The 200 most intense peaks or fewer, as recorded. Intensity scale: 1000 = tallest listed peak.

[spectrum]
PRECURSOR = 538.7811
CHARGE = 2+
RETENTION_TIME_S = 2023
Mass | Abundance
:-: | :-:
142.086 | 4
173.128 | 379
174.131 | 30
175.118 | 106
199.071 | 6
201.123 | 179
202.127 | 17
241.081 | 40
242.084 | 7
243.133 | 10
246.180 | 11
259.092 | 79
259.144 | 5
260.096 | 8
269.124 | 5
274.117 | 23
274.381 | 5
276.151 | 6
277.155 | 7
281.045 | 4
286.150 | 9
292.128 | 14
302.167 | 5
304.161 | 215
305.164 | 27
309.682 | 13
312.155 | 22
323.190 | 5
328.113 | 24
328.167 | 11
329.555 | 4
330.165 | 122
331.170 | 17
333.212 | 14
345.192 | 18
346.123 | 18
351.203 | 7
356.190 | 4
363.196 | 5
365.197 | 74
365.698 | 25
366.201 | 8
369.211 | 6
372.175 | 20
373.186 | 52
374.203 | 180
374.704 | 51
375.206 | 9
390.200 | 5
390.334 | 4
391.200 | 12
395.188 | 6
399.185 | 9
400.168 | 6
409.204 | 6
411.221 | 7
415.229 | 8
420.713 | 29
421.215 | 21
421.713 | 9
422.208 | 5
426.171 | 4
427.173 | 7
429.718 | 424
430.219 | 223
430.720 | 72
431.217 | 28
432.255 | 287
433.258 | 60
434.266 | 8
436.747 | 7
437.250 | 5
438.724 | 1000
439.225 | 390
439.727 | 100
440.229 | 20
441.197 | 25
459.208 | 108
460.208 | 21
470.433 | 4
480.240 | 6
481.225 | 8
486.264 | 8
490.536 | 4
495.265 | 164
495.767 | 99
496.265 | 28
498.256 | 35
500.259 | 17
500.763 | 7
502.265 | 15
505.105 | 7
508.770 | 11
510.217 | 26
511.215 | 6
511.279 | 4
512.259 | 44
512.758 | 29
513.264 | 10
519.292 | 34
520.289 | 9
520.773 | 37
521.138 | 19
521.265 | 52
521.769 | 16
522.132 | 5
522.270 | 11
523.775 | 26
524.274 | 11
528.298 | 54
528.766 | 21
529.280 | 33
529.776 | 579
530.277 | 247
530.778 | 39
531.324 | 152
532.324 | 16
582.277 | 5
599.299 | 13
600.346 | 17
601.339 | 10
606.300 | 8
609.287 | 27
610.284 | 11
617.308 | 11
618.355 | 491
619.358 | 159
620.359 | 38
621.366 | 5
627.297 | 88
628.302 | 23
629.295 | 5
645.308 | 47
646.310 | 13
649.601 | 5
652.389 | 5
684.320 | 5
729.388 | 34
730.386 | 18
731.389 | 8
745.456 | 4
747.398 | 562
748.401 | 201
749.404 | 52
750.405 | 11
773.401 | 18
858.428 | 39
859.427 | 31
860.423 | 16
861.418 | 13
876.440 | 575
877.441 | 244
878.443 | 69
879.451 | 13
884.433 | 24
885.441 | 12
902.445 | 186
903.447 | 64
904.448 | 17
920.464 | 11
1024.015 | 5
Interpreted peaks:
175.118: y_1+ +R
304.161: y_2+ +E
432.255: y_3+ +K
531.324: y_4+ +V
618.355: y_5+ +S
309.682: y_5++
747.398: y_6+ +Q[Deamidated]
374.203: y_6++
876.440: y_7+ +E
438.724: y_7++
495.265: y_8++ +L
201.123: b_2+ +SL
330.165: b_3+ +E
459.208: b_4+ +Q[Deamidated]
645.308: b_6+ +SV
773.401: b_7+ +K
902.445: b_8+ +E
286.150: y_2-H2O+
415.229: y_3-NH3+
600.346: y_5-H2O+
729.388: y_6-H2O+
365.197: y_6-H2O++
858.428: y_7-H2O+
429.718: y_7-H2O++
486.264: y_8-H2O++
312.155: b_3-H2O+
441.197: b_4-H2O+
627.297: b_6-H2O+
884.433: b_8-H2O+
173.128: a_2+
302.167: a_3+
529.776: precursor-H2O++
241.081: EQ[Deamidated]-H2O internal
243.133: LE internal
259.092: EQ[Deamidated] internal
328.113: EQ[Deamidated]S-H2O internal
346.123: EQ[Deamidated]S internal
372.175: LEQ[Deamidated] internal
174.131: a_2+ isotope
202.127: b_2+ isotope
242.084: EQ[Deamidated]-H2O internal isotope
260.096: EQ[Deamidated] internal isotope
305.164: y_2+ isotope
331.170: b_3+ isotope
365.698: y_6-H2O++ isotope
366.201: y_6-H2O++ 2nd isotope
374.704: y_6++ isotope
375.206: y_6++ 2nd isotope
430.219: y_7-H2O++ isotope
430.720: y_7-H2O++ 2nd isotope
433.258: y_3+ isotope
439.225: y_7++ isotope
439.727: y_7++ 2nd isotope
440.229: y_7++ 3rd isotope
460.208: b_4+ isotope
495.767: y_8++ isotope
496.265: y_8++ 2nd isotope
530.277: precursor-H2O++ isotope
530.778: precursor-H2O++ 2nd isotope
532.324: y_4+ isotope
619.358: y_5+ isotope
620.359: y_5+ 2nd isotope
621.366: y_5+ 3rd isotope
628.302: b_6-H2O+ isotope
646.310: b_6+ isotope
730.386: y_6-H2O+ isotope
731.389: y_6-H2O+ 2nd isotope
748.401: y_6+ isotope
749.404: y_6+ 2nd isotope
750.405: y_6+ 3rd isotope
859.427: y_7-H2O+ isotope
860.423: y_7-H2O+ 2nd isotope
877.441: y_7+ isotope
878.443: y_7+ 2nd isotope
879.451: y_7+ 3rd isotope
885.441: b_8-H2O+ isotope
903.447: b_8+ isotope
904.448: b_8+ 2nd isotope
Suggested sequence: SLEQ[Deamidated]SVKER, probability 0.99
PTMs: deamidation on Q4 | Formula: C44H77N13O18 | Mass error: -3.1 ppm | Matched intensity: 89% | Bonds covered: 8 of 8 | Precursor neutral mass: 1075.548 Da | Order taken from the database: none

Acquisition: Peptides were generated by digestion with trypsin. Run on LTQ Orbitrap Velos, fragmented with CID.